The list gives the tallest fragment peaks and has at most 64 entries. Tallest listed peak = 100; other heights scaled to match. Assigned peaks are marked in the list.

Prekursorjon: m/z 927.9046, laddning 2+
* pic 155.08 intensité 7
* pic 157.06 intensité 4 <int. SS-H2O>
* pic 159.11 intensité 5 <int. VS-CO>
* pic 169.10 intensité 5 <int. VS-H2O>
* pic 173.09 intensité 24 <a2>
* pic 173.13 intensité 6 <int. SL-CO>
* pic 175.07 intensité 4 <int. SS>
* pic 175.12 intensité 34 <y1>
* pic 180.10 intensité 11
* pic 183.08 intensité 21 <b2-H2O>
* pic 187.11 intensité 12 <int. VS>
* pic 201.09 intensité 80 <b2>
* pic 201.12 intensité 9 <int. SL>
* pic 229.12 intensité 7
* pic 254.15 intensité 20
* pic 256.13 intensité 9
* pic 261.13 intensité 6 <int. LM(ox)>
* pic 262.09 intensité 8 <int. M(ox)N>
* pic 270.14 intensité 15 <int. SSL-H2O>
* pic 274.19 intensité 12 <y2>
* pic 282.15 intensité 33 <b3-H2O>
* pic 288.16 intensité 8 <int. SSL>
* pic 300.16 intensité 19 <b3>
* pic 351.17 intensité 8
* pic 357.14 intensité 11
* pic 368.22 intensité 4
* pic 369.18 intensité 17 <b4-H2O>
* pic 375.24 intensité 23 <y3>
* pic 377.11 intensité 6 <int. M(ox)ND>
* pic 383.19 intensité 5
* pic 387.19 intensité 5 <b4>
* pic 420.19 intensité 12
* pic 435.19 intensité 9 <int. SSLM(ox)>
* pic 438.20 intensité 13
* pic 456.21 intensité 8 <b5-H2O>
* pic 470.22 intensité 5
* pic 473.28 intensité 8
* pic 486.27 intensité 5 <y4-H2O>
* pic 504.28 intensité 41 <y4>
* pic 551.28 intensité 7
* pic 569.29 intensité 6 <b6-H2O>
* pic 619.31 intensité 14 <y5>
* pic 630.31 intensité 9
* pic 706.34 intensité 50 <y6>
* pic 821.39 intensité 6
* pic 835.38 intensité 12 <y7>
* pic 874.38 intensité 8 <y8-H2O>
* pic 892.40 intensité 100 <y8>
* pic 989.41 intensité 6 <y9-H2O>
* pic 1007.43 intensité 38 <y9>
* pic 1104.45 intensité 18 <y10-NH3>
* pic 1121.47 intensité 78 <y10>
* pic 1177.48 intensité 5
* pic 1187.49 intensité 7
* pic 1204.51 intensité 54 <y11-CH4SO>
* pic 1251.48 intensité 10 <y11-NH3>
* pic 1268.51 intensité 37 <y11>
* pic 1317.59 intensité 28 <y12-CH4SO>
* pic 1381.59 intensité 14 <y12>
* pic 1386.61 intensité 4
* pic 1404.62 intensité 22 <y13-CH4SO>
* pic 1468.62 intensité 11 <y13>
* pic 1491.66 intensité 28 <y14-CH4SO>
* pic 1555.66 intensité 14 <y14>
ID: EAVSSLM(ox)NDGESDETVR
Confidence in the match: confident, 99%
Could also be: none
Modified residues: oxidation on M7 | Error: -0.1 ppm | Bond coverage: 15 of 16 | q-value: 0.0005 | From protein: SFRICE_004494 (SFRICE_004494, A0A2H1VKB2) | Residues whose order the peaks leave open: E1-A2

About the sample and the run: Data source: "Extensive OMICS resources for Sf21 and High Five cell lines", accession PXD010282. The study covers Spodoptera frugiperda and Trichoplusia ni. Sample details: strain: Sf21; material: cells; extract: tryptic peptides, high pH reversed-phase prefractionated; method: MaxQuant Andromeda peak list, HCD FTMS. Digestion was done with trypsin. Multiply charged fragments may be listed at their singly charged m/z, since the data were charge-deconvoluted.